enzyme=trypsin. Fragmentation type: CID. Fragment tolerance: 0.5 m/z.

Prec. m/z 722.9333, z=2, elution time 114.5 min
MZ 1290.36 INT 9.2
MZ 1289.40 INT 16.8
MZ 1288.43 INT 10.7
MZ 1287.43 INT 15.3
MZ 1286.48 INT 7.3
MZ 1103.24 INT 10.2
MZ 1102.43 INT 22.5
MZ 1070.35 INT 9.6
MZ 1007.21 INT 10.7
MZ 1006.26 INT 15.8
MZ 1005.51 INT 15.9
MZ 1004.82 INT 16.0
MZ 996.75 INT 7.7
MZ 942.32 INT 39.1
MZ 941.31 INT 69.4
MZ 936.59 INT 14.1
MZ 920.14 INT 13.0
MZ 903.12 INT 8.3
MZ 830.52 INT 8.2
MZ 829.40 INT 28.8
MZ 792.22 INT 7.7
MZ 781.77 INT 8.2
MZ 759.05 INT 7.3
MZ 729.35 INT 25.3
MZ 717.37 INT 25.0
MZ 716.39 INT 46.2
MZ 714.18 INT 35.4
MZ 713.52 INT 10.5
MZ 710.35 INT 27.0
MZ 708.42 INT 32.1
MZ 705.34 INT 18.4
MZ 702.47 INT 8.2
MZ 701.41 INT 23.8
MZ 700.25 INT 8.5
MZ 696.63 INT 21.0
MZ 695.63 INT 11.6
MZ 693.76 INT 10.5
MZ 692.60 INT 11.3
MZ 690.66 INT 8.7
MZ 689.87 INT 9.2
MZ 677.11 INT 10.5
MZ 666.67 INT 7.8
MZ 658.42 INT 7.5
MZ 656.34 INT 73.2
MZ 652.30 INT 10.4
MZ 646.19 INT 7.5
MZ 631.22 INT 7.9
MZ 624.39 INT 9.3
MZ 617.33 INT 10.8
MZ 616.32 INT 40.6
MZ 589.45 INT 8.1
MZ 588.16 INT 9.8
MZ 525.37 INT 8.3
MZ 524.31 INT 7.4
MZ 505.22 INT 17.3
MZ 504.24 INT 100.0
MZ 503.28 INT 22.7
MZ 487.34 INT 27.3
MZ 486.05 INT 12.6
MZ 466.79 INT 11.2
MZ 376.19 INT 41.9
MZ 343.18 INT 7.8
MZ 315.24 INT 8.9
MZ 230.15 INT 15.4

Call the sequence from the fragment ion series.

The neutral mass calculated from the precursor m/z 722.9333 and charge 2+ is 1443.852 Da.

The y ions, taken from the C-terminus, build up from water plus a proton (19.018):
y1 376.19: +357.17 = K(+229.16)
y2 504.24: +128.05 = Q
y4 716.39: +212.15 = tentatively D + P, or L/I + V, order unknown
y5 829.40: +113.01 = L/I
y7 1102.43: +273.03 = tentatively C(+57.02) + L/I, or S + W, order unknown
From the last y ion up to MH+: 342.43 = L/I with the terminal +229.16

b ions read from the N-terminal end; the starting point is a proton (1.007):
b1 343.18: +342.17 = L/I with the terminal +229.16
b2 503.28: +160.10 = C(+57.02)
b3 616.32: +113.04 = L/I
b4 729.35: +113.03 = L/I
b6 941.31: +211.96 = tentatively D + P, or L/I + V, order unknown
Taking water and the last b ion from MH+ leaves 485.54 = tentatively K(+229.16) + Q, order unknown

What the steps support is [TMT6plex]-LC[Carbamidomethyl]LL<gap 211.96>QK[TMT6plex]; they leave the rest open. Leu and Ile weigh the same, so both are written L.

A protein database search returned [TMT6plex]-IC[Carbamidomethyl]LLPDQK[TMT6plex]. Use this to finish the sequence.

211.96 = PD (calculated 212.080)
Peptide mass: 1443.853 Da (calculated).

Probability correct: 0.99
Fragment annotation:
m/z 376.19: y1
m/z 504.24: y2
m/z 716.39: y4
m/z 829.40: y5
m/z 1102.43: y7
m/z 343.18: b1
m/z 503.28: b2
m/z 616.32: b3
m/z 729.35: b4
m/z 941.31: b6
m/z 315.24: a1
m/z 588.16: a3
m/z 714.18: precursor-H2O^2
m/z 505.22: y2 isotope
m/z 617.33: b3 isotope
m/z 717.37: y4 isotope
m/z 830.52: y5 isotope
m/z 1103.24: y7 isotope